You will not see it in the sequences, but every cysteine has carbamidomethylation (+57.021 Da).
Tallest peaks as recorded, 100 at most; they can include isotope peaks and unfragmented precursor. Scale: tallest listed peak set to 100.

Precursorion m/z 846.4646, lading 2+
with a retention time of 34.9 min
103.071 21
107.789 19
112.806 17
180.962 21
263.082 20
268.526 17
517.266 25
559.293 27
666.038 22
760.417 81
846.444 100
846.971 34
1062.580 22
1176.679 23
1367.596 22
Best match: TTSNLLSSKPSLQTSK
Chance of being right: 60%
Also possible: other (40%)
Interpreted peaks: 517.266 b5, 760.417 y7, 1062.580 y10

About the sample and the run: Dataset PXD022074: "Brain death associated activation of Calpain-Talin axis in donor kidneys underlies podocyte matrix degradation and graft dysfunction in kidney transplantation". The sample material stems from Homo sapiens. Conditions of this sample: run type: fraction series; material: kidney cortex biopsy, pooled; fraction: gel slice 05. Protease used: trypsin. Analysis was carried out on Q Exactive HF.